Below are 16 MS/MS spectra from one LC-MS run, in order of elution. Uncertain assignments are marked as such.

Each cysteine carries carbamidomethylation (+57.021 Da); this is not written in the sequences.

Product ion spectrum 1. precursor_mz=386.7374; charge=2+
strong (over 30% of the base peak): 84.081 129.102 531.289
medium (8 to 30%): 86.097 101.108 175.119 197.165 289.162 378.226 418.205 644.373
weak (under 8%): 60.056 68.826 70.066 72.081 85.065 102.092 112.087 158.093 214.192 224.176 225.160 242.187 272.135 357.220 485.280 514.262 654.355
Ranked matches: no reliable match
Precursor neutral mass: 771.460 Da

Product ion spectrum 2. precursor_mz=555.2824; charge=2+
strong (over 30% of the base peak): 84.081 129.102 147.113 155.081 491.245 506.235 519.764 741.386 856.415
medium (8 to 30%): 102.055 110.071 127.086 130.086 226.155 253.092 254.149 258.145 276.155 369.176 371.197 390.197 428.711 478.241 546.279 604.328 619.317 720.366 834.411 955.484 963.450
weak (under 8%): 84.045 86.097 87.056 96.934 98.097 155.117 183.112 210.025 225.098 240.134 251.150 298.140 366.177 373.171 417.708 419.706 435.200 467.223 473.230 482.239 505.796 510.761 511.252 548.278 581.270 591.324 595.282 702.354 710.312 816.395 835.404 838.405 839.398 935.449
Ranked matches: {"[Delta:H(2)C(2)]-AGVDHITNEK": "80%"}
Precursor neutral mass: 1108.550 Da
Fragment matches: 84.045 -> immonium E-18, 84.081 -> immonium K-17, 86.097 -> immonium L/I, 87.056 -> immonium N, 102.055 -> immonium E, 110.071 -> immonium H, 127.086 -> a2, 129.102 -> y1-18, 130.086 -> y1-17, 147.113 -> y1, 155.081 -> b2, 225.098 -> int DH-28, 226.155 -> a3, 251.150 -> int HI, 253.092 -> int DH, 254.149 -> b3, 258.145 -> y2-18, 276.155 -> y2, 366.177 -> int DHI, 369.176 -> b4, 371.197 -> y6^2+, 373.171 -> y3-17, 390.197 -> y3, 417.708 -> b8^2+, 419.706 -> y7-18^2+, 428.711 -> y7^2+, 467.223 -> int DHIT, 473.230 -> y4-18, 478.241 -> y8^2+, 491.245 -> y4, 506.235 -> b5, 546.279 -> p-18^2+, 591.324 -> a6, 604.328 -> y5, 619.317 -> b6, 702.354 -> b7-18, 720.366 -> b7, 741.386 -> y6, 816.395 -> b8-18, 834.411 -> b8, 838.405 -> y7-18, 856.415 -> y7, 955.484 -> y8, 963.450 -> b9

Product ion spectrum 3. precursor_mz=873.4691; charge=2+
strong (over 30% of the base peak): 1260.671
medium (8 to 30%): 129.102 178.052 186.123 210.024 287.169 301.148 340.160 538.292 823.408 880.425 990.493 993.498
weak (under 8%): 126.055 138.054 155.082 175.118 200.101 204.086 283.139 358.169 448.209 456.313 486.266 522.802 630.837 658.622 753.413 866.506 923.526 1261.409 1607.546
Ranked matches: {"AGATGKPGLLGPP[Oxidation]GPP[Oxidation]GGGR": "30%"}
Precursor neutral mass: 1744.924 Da
Fragment matches: 155.082 -> int PG, 175.118 -> y1, 186.123 -> int GK, 200.101 -> b3, 283.139 -> b4-18, 287.169 -> int TGK, 301.148 -> b4, 340.160 -> b5-18, 358.169 -> b5, 486.266 -> b6, 630.837 -> y14^2+, 753.413 -> b9, 823.408 -> y9, 866.506 -> b10, 880.425 -> y10, 923.526 -> b11, 993.498 -> y11, 1260.671 -> y14

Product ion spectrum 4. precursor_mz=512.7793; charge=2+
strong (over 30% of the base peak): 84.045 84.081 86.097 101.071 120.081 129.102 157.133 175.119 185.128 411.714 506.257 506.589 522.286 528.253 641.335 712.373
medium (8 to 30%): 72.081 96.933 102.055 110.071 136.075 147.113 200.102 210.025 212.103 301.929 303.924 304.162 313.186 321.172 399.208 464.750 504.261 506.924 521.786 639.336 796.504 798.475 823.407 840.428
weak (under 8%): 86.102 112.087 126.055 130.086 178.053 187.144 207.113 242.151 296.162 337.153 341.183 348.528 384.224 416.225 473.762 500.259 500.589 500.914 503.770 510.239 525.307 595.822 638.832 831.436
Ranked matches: {"ALQALEH[Oxidation]AR": "75%"}
Precursor neutral mass: 1023.544 Da
Fragment matches: 84.045 -> immonium E-18, 86.097 -> immonium L/I, 101.071 -> immonium Q, 102.055 -> immonium E, 110.071 -> immonium H, 112.087 -> immonium R-17, 157.133 -> a2, 175.119 -> y1, 185.128 -> b2, 200.102 -> int QA, 242.151 -> int LQ, 296.162 -> b3-17, 313.186 -> b3, 321.172 -> y5^2+, 384.224 -> b4, 399.208 -> y3, 411.714 -> y7-18^2+, 503.770 -> p-18^2+, 510.239 -> y4-18, 528.253 -> y4, 641.335 -> y5, 712.373 -> y6, 823.407 -> y7-17, 840.428 -> y7

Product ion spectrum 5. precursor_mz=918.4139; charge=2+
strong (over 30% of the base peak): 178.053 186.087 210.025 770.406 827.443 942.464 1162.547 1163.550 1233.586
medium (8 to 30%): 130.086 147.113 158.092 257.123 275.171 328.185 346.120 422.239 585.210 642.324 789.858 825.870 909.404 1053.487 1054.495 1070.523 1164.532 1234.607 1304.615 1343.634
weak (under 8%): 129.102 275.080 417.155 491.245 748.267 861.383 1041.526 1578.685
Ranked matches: {"NAACNAYQN[Deamidated]GKGYFGAK picked at isotope +1": "90%"}
Modifications: deamidation on N9; Matched intensity: 55%; Cleavages seen: 12 of 16; Protein: AT01533p (Tmem214, Q9VKM7); Organism: Drosophila melanogaster; Precursor neutral mass: 1834.813 Da (M+1 peak)
Fragment matches: 129.102 -> y1-18, 130.086 -> y1-17, 147.113 -> y1, 158.092 -> a2, 186.087 -> b2, 257.123 -> b3, 275.080 -> int CN, 275.171 -> y3, 346.120 -> int ACN, 417.155 -> b4, 422.239 -> y4, 585.210 -> b6-17, 642.324 -> y6, 748.267 -> b7-17, 789.858 -> y14^2+, 827.443 -> y8, 909.404 -> p-17^2+, 942.464 -> y9, 1053.487 -> y10-17, 1054.495 -> y10-17 isotope, 1070.523 -> y10, 1233.586 -> y11, 1304.615 -> y12, 1578.685 -> y14

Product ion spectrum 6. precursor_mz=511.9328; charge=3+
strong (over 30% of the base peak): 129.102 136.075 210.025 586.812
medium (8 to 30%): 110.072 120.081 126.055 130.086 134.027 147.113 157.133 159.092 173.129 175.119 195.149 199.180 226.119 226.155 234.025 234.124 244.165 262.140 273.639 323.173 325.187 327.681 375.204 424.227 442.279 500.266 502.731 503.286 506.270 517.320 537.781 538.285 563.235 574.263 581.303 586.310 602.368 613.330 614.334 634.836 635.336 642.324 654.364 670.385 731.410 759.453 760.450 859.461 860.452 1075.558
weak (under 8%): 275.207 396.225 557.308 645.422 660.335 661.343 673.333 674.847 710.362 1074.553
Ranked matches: {"CGKEVVEEVKMPK picked at isotope +1": "90%"}
Modifications: only the fixed ones; Matched intensity: 26%; Cleavages seen: 7 of 12; Protein: Protein smoothened (smo, P91682); Organism: Drosophila melanogaster; Precursor neutral mass: 1532.777 Da (M+1 peak)
Fragment matches: 129.102 -> y1-18, 130.086 -> y1-17, 147.113 -> y1, 226.155 -> y2-18, 244.165 -> y2, 375.204 -> y3, 574.263 -> b5, 602.368 -> y5, 673.333 -> b6, 731.410 -> y6, 860.452 -> y7

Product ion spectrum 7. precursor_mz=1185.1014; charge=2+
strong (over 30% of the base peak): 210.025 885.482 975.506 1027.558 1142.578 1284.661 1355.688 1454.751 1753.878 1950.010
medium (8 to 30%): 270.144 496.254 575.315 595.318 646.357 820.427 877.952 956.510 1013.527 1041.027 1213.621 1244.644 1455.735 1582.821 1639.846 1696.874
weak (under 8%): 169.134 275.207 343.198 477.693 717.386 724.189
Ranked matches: {"LSSMPVGGGGAVAAADAAPAAAAGGDKK picked at isotope +1": "99%"}
Modifications: none; Matched intensity: 84%; Cleavages seen: 18 of 27; Precursor neutral mass: 2368.188 Da (M+1 peak)
Fragment matches: 270.144 -> b3-18, 275.207 -> y2, 575.315 -> y6, 646.357 -> y7, 717.386 -> y8, 820.427 -> y20^2+, 885.482 -> y10, 956.510 -> y11, 975.506 -> y24^2+, 1013.527 -> b12, 1027.558 -> y12, 1041.027 -> y25^2+, 1142.578 -> y13, 1213.621 -> y14, 1284.661 -> y15, 1355.688 -> y16, 1454.751 -> y17, 1582.821 -> y19, 1639.846 -> y20, 1696.874 -> y21, 1753.878 -> y22, 1950.010 -> y24

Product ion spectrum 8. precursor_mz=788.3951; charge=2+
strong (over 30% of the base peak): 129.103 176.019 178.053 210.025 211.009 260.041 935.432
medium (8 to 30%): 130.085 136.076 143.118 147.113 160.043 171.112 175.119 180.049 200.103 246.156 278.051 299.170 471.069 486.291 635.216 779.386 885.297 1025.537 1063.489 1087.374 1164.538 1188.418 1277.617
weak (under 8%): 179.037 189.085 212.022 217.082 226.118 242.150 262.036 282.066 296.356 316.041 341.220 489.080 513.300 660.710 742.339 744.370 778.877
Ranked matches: {"GLQLTQP[Oxidation]NTNNFGR": "35%"}
Precursor neutral mass: 1574.776 Da
Fragment matches: 143.118 -> a2, 171.112 -> b2, 175.119 -> y1, 299.170 -> b3, 513.300 -> b5, 779.386 -> p-18^2+, 935.432 -> y8, 1063.489 -> y9, 1164.538 -> y10, 1277.617 -> y11

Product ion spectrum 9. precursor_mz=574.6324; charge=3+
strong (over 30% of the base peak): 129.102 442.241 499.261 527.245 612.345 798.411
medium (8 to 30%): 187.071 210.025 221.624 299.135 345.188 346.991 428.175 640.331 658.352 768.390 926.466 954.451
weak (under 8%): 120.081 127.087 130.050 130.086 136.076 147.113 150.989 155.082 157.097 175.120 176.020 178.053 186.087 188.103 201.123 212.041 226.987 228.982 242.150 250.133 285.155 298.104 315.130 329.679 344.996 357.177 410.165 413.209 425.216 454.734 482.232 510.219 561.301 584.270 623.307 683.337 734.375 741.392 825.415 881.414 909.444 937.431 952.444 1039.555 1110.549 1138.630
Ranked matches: {"GVP[Oxidation]GQEVIQGEIGPP[Oxidation]GR": "70%"}
Precursor neutral mass: 1720.875 Da
Fragment matches: 127.087 -> int GP-28, 129.102 -> a2, 155.082 -> int GP, 157.097 -> b2, 175.120 -> y1, 186.087 -> int GQ, 187.071 -> int GE, 221.624 -> y4^2+, 242.150 -> a3, 250.133 -> y5^2+, 299.135 -> int P[Oxidation]GQ, 315.130 -> int GQE, 345.188 -> y3, 357.177 -> int QEV, 425.216 -> y4-17, 428.175 -> int P[Oxidation]GQE, 442.241 -> y4, 454.734 -> y9-18^2+, 482.232 -> y5-17, 499.261 -> y5, 527.245 -> int P[Oxidation]GQEV, 561.301 -> y11-17^2+, 584.270 -> b6, 612.345 -> y6, 640.331 -> int P[Oxidation]GQEVI, 683.337 -> b7, 741.392 -> y7, 798.411 -> y8, 909.444 -> y9-17, 926.466 -> y9, 1039.555 -> y10, 1110.549 -> b11, 1138.630 -> y11

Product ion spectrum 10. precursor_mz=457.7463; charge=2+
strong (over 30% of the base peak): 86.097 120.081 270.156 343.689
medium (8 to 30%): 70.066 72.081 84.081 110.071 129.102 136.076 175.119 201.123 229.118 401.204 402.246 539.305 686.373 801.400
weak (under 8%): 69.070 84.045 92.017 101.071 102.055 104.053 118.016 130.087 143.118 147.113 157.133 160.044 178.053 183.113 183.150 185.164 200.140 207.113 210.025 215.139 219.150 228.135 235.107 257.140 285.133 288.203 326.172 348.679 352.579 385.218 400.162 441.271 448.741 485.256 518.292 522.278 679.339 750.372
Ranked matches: {"LDFHNIR": "99%"}
Modifications: none; Error: +1.1 ppm; Matched intensity: 72%; Cleavages seen: 6 of 6; Protein: Small ribosomal subunit protein eS17 (RpS17, P17704); Organism: Drosophila melanogaster; Precursor neutral mass: 913.478 Da
Fragment matches: 86.097 -> immonium L/I, 110.071 -> immonium H, 120.081 -> immonium F, 175.119 -> y1, 200.140 -> int NI-28, 201.123 -> a2, 228.135 -> int NI, 229.118 -> b2, 257.140 -> int FH-28, 270.156 -> y4^2+, 285.133 -> int FH, 288.203 -> y2, 343.689 -> y5^2+, 385.218 -> y3-17, 400.162 -> int DFH, 401.204 -> y6^2+, 402.246 -> y3, 448.741 -> p-18^2+, 522.278 -> y4-17, 539.305 -> y4, 686.373 -> y5, 801.400 -> y6

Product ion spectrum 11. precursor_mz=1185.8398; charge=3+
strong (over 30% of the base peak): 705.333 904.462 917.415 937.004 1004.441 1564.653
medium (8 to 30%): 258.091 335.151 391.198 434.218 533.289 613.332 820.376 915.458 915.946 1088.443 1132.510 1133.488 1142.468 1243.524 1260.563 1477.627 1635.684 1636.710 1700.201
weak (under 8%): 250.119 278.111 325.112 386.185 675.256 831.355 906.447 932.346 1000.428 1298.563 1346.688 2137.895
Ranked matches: {"GVPCKECPCPLTGSNNFASGCQQSPDGDVVCR picked at isotope +2": "75%", "GVPCKECPCPLTGSN[Deamidated]NFASGCQQSPDGDVVCR picked at isotope +1": "5%"}
A deamidated peptide is hard to tell from a heavier isotope of the unmodified one.
Protein: Terribly reduced optic lobes, isoform BD (trol, A0ACD4DAU3); Organism: Drosophila melanogaster; Precursor neutral mass: 3554.498 Da (M+2 peak)
Fragment matches for the leading candidate: 258.091 -> int PC, 335.151 -> y2, 386.185 -> int PCK, 434.218 -> y3, 533.289 -> y4, 675.256 -> int PCKEC, 705.333 -> y6, 820.376 -> y7, 831.355 -> b7, 917.415 -> y8, 1004.441 -> y9, 1088.443 -> b9, 1132.510 -> y10, 1243.524 -> y11-17, 1260.563 -> y11, 1298.563 -> b11, 1477.627 -> y13, 1564.653 -> y14, 1635.684 -> y15, 2137.895 -> y20-17

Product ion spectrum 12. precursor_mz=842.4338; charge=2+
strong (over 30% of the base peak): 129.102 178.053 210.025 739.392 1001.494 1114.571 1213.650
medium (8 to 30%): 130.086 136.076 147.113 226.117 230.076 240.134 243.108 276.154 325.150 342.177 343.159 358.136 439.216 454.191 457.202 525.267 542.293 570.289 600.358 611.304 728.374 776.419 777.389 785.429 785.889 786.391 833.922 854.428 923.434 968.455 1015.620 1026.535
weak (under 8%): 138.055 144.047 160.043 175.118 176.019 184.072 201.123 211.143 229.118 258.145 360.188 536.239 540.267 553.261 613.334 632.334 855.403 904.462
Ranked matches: {"LN[Deamidated]NQVLFDKATYEK": "99%"}
Modifications: deamidation on N2; Error: +0.9 ppm; Matched intensity: 65%; Cleavages seen: 13 of 13; Protein: Small ribosomal subunit protein eS25 (RpS25, P48588); Organism: Drosophila melanogaster; Precursor neutral mass: 1682.853 Da
Fragment matches: 129.102 -> y1-18, 130.086 -> y1-17, 136.076 -> immonium Y, 147.113 -> y1, 201.123 -> a2, 229.118 -> b2, 230.076 -> int N[Deamidated]N, 243.108 -> int NQ, 258.145 -> y2-18, 276.154 -> y2, 325.150 -> b3-18, 342.177 -> int NQV, 343.159 -> b3, 358.136 -> int N[Deamidated]NQ, 439.216 -> y3, 454.191 -> b4-17, 457.202 -> int N[Deamidated]NQV, 540.267 -> y4, 542.293 -> a5, 553.261 -> b5-17, 570.289 -> b5, 611.304 -> y5, 728.374 -> y12^2+, 739.392 -> y6, 777.389 -> y13-17^2+, 785.889 -> y13^2+, 833.922 -> p-17^2+, 854.428 -> y7, 1001.494 -> y8, 1114.571 -> y9, 1213.650 -> y10

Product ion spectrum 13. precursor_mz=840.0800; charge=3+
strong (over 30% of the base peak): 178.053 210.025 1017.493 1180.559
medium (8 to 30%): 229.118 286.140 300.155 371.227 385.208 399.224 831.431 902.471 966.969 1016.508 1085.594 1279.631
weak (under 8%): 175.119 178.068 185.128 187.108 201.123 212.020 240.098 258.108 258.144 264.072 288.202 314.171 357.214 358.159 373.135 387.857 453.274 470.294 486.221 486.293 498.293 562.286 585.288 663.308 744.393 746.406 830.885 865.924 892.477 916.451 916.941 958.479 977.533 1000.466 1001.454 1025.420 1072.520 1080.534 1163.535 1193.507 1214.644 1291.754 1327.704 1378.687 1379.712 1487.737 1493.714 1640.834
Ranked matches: {"LDEQVTTNECIEPNKEISEIR picked at isotope +1": "99%"}
Modifications: only the fixed ones; Matched intensity: 18%; Cleavages seen: 13 of 20; Protein: Glycylpeptide N-tetradecanoyltransferase (Nmt, O61613); Organism: Drosophila melanogaster; Precursor neutral mass: 2517.218 Da (M+1 peak)
Fragment matches: 175.119 -> y1, 201.123 -> a2, 229.118 -> b2, 288.202 -> y2, 358.159 -> b3, 486.221 -> b4, 585.288 -> b5, 744.393 -> y12^2+, 746.406 -> y6, 865.924 -> y14^2+, 916.451 -> y15^2+, 966.969 -> y16^2+, 1016.508 -> y17^2+, 1080.534 -> y18^2+, 1085.594 -> y9, 1163.535 -> b20-17^2+, 1214.644 -> y10, 1327.704 -> y11, 1487.737 -> y12

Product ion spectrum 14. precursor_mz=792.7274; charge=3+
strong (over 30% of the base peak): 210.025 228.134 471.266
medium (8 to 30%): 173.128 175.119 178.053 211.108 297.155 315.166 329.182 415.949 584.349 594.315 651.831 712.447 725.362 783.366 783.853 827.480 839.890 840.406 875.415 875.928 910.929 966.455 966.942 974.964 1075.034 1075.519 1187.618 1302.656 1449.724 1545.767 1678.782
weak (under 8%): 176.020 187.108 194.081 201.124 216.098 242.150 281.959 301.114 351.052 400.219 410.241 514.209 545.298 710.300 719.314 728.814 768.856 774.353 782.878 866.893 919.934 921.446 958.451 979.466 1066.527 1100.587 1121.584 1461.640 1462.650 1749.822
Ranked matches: {"VQSIQAANDFN[Deamidated]SCLDKIPAQR": "99%"}
Modifications: deamidation on N11; Error: +2.7 ppm; Matched intensity: 70%; Cleavages seen: 16 of 20; Precursor neutral mass: 2375.160 Da
Fragment matches: 173.128 -> int SI-28, 175.119 -> y1, 201.124 -> int SI, 211.108 -> b2-17, 216.098 -> int QS, 228.134 -> b2, 242.150 -> int IQ, 297.155 -> b3-18, 301.114 -> int AND, 315.166 -> b3, 329.182 -> int QSI, 400.219 -> int SIQA, 410.241 -> b4-18, 471.266 -> y4, 584.349 -> y5, 594.315 -> y10^2+, 651.831 -> y11^2+, 712.447 -> y6, 725.362 -> y12^2+, 774.353 -> y13-17^2+, 782.878 -> y13^2+, 827.480 -> y7, 839.890 -> y14^2+, 866.893 -> y15-17^2+, 875.415 -> y15^2+, 910.929 -> y16^2+, 966.455 -> y17-17^2+, 974.964 -> y17^2+, 1075.034 -> y19^2+, 1100.587 -> y9, 1187.618 -> y10, 1302.656 -> y11, 1449.724 -> y12, 1678.782 -> y14, 1749.822 -> y15

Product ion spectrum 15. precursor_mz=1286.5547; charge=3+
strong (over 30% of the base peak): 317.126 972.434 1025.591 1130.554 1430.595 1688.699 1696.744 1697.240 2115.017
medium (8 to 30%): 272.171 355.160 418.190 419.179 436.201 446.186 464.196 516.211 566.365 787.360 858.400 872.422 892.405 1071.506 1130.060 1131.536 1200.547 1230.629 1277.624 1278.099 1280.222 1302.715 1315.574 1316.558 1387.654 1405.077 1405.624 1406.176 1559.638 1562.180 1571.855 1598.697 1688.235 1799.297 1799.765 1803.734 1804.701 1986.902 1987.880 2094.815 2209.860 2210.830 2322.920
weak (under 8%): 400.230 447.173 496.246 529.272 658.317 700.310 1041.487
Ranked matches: {"QMGFPTASIDDIEKLDSGFDEEDDEVNAEEEQPR picked at isotope +2": "90%"}
Modifications: none; Matched intensity: 62%; Cleavages seen: 21 of 33; Protein: Ribosomal RNA processing protein 1 homolog (Nnp-1, Q9VJZ7); Organism: Drosophila melanogaster; Precursor neutral mass: 3856.642 Da (M+2 peak)
Fragment matches: 272.171 -> y2, 317.126 -> b3, 355.160 -> int EQP, 400.230 -> y3, 436.201 -> a4, 446.186 -> b4-18, 447.173 -> b4-17, 464.196 -> b4, 529.272 -> y4, 658.317 -> y5, 787.360 -> y6, 858.400 -> y7, 872.422 -> b16-18^2+, 972.434 -> y8, 1071.506 -> y9, 1200.547 -> y10, 1280.222 -> p-17^3+, 1315.574 -> y11, 1405.624 -> b13, 1430.595 -> y12, 1559.638 -> y13, 1562.180 -> y27^2+, 1688.235 -> y30-17^2+, 1688.699 -> y14, 1696.744 -> y30^2+, 1697.240 -> y30^2+ isotope, 1803.734 -> y15, 2094.815 -> y18, 2209.860 -> y19, 2322.920 -> y20

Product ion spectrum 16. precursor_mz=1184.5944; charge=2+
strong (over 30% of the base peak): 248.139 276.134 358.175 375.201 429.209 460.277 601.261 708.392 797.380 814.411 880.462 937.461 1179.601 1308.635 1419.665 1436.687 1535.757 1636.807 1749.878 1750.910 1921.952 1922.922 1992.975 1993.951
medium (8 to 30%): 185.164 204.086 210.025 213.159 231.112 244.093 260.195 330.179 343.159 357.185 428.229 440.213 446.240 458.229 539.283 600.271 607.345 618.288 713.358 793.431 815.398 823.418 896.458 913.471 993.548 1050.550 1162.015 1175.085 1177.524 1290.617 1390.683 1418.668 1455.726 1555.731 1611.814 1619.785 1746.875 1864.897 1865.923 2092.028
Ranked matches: {"QFVAGDLTVQEELNDTFAELK picked at isotope +1": "99%"}
Modifications: none; Matched intensity: 72%; Cleavages seen: 17 of 20; Protein: ATP-binding cassette sub-family F member 1 (Dmel\CG1703, Q9VYW4); Organism: Drosophila melanogaster; Precursor neutral mass: 2367.174 Da (M+1 peak)
Fragment matches: 244.093 -> int AGD, 248.139 -> a2, 260.195 -> y2, 276.134 -> b2, 343.159 -> int LND, 358.175 -> b3-17, 375.201 -> b3, 428.229 -> b4-18, 429.209 -> b4-17, 446.240 -> b4, 460.277 -> y4, 600.271 -> b6-18, 601.261 -> b6-17, 607.345 -> y5, 618.288 -> b6, 708.392 -> y6, 713.358 -> b7-18, 814.411 -> b8-18, 815.398 -> b8-17, 823.418 -> y7, 913.471 -> b9-18, 937.461 -> y8, 1050.550 -> y9, 1175.085 -> p-18^2+, 1179.601 -> y10, 1290.617 -> y11-18, 1308.635 -> y11, 1418.668 -> y12-18, 1419.665 -> y12-17, 1436.687 -> y12, 1535.757 -> y13, 1619.785 -> y14-17, 1636.807 -> y14, 1749.878 -> y15, 1864.897 -> y16, 1921.952 -> y17, 1992.975 -> y18, 2092.028 -> y19

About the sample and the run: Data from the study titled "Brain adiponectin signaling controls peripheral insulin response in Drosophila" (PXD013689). The sample comes from Drosophila melanogaster. Conditions of this sample: material: whole larvae lysate; extract: anti-Myc immunoprecipitation. The protease here was trypsin. The data come from Q Exactive.